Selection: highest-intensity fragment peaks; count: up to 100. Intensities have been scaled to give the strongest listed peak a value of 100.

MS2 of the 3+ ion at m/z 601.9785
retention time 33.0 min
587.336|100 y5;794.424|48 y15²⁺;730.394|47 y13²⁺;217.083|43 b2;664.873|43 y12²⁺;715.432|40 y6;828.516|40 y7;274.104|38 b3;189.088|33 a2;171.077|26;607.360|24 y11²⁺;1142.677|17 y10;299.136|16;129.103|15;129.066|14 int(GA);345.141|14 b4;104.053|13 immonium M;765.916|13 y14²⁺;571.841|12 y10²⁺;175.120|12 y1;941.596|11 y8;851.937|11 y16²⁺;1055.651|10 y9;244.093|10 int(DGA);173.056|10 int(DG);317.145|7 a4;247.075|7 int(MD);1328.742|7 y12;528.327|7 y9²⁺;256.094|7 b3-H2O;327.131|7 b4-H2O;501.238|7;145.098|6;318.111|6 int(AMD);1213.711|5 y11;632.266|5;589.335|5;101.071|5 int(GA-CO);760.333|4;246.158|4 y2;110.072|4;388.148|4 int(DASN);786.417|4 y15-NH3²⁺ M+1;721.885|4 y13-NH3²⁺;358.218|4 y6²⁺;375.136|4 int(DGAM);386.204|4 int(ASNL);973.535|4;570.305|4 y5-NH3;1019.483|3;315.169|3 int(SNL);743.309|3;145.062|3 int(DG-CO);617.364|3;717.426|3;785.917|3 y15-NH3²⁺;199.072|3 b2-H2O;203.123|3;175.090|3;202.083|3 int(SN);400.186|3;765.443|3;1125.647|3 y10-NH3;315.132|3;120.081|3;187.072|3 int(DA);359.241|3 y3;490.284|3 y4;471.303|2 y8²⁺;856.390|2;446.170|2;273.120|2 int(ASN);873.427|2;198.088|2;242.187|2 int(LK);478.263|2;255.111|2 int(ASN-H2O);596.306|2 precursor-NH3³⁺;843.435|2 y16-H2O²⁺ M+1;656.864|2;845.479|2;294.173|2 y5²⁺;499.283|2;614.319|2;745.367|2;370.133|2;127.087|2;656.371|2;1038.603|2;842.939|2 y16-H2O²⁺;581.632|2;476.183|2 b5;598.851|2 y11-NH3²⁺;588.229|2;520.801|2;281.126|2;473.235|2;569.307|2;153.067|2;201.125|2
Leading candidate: TDGAMDASNLLKPMLAR
Probability correct: 99%
Other candidates: none
Elemental formula: C75H130N22O25S2 | Monoisotopic mass: 1802.9019 Da | Precursor mass error: +6.5 ppm | Backbone bonds with an ion: 16 of 16 | Protein: Chaperone protein ClpB (clpB, Q72AW6) | Taxon: Nitratidesulfovibrio vulgaris | Neutral mass: 1802.914 Da | Stretches of unproven order: none

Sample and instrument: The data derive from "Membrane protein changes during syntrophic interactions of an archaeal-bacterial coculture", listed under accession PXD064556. The study covers Nitratidesulfovibrio vulgaris str. Hildenborough and Methanococcus maripaludis S2. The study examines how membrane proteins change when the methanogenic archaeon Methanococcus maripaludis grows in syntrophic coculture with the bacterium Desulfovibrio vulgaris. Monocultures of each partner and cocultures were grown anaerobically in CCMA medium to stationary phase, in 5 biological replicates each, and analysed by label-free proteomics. The sample: material: whole cells; medium: CCMA medium, anaerobic, 37 °C; time: stationary phase. Digestion was done with trypsin. Run on Orbitrap Exploris 480, fragmented with HCD.